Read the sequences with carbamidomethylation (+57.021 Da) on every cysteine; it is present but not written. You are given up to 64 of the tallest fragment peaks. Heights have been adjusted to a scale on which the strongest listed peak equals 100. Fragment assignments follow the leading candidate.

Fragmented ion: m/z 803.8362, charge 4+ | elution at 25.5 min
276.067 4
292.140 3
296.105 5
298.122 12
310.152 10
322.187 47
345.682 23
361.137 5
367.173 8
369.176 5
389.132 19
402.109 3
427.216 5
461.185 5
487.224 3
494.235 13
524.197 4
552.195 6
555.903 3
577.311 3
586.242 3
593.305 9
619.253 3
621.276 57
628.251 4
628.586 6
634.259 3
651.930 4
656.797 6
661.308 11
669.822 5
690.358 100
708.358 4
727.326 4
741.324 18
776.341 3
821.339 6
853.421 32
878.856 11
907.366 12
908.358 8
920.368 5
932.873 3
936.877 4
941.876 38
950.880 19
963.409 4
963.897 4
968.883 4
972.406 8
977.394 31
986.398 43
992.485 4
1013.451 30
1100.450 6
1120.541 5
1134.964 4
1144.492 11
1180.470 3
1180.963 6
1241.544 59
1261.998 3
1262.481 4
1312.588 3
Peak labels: 322.187 y2 +FR; 494.235 y4 +GD; 593.305 y5 +V; 690.358 y6 +P; 345.682 y6++; 853.421 y7 +Y; 427.216 y7++; 1013.451 y8 +C; 1144.492 y9 +M; 1241.544 y10 +P; 621.276 y10++; 1312.588 y11 +A; 656.797 y11++; 310.152 b3 +ATH; 367.173 b4 +G; 577.311 b6 +PL; 708.358 b7 +M; 992.485 b9 +FH; 1120.541 b10 +Q; 661.308 b13++ +SGG; 741.324 b14++ +C; 821.339 b15++ +C; 878.856 b16++ +D; 586.242 b16+++; 907.366 b17++ +G; 950.880 b18++ +S; 634.259 b18+++; 986.398 b19++ +A; 1100.450 b21++ +PM; 1180.470 b22++ +C; 1261.998 b23++ +Y; 292.140 b3-H2O; 941.876 b18-H2O++; 977.394 b19-H2O++; 276.067 CD internal; 369.176 PVGD internal; 389.132 PMC internal; 552.195 PMCY internal; 1180.963 b22++ iso1
Hits: {"ATHGPLMFHQSGGCCDGSAPMCYPVGDFR": "99%"}
Chemical formula: C135H198N40O42S5; Mass error: -1.1 ppm; Share of listed intensity explained: 85%; Bond coverage: 20 of 28; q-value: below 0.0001; Source protein: UDP-glucose 4-epimerase (MXAN_5039, Q1D2C9); Residues: 37-65; Protein's organism: Myxococcus xanthus; Measured neutral mass: 3211.316 Da; Order not fixed by the main ion series: A1-H3, P5-L6, F8-H9, S11-G13, G26-D27, F28-R29

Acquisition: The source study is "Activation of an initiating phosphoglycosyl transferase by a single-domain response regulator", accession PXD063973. The biological material was derived from Myxococcus xanthus DK 1622. Proteolysis was carried out with trypsin. Fragment spectra were generated by HCD and measured on Orbitrap Exploris 480.